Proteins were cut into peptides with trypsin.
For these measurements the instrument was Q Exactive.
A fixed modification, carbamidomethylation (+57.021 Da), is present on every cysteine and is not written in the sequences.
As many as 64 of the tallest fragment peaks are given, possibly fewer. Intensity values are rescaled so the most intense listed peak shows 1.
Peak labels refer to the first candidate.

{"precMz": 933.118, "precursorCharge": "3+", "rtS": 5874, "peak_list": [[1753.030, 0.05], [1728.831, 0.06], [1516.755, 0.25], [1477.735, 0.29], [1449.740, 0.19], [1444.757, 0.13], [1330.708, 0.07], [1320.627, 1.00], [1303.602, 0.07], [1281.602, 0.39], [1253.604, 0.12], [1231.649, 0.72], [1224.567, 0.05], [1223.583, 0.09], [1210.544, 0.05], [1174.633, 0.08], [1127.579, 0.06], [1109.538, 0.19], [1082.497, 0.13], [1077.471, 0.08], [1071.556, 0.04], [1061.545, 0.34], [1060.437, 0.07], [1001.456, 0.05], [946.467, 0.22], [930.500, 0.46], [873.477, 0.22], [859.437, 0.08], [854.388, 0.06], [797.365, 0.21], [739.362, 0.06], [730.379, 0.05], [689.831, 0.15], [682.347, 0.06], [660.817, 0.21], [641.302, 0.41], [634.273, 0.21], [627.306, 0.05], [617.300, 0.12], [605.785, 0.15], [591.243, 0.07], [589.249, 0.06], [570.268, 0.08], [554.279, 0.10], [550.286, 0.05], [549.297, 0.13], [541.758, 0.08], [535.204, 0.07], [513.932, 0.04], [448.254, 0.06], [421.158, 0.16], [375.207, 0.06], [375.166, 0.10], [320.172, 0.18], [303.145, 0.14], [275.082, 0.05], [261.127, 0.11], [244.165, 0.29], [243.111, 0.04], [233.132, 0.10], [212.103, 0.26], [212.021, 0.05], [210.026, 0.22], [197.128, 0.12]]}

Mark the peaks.
m/z 244.165: y(2)+
m/z 375.207: y(3)+
m/z 617.300: y(5)+
m/z 730.379: y(6)+
m/z 859.437: y(7)+
m/z 946.467: y(8)+
m/z 1109.538: y(9)+
m/z 1223.583: y(10)+
m/z 1320.627: y(11)+
m/z 660.817: y(11)++
m/z 1516.755: y(13)+
m/z 320.172: b(2)+
m/z 554.279: b(4)+
m/z 682.347: b(5)+
m/z 797.365: b(6)+
m/z 854.388: b(7)+
m/z 1082.497: b(9)+
m/z 541.758: b(9)++
m/z 1210.544: b(10)+
m/z 605.785: b(10)++
m/z 1281.602: b(11)+
m/z 641.302: b(11)++
m/z 689.831: b(12)++
m/z 1477.735: b(13)+
m/z 739.362: b(13)++
m/z 1303.602: y(11)-NH3+
m/z 303.145: b(2)-NH3+
m/z 1253.604: a(11)+
m/z 197.128: PV internal
m/z 212.103: PN internal
m/z 243.111: NQ internal
m/z 375.166: PNY internal
m/z 591.243: PNYSE internal

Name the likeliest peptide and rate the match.
* YRPHQN[Deamidated]GIDQAPVPNYSEINQMPK (high)

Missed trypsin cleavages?
None.

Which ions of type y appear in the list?
y2, y3, y5, y6, y7, y8, y9, y10, y11 and y13.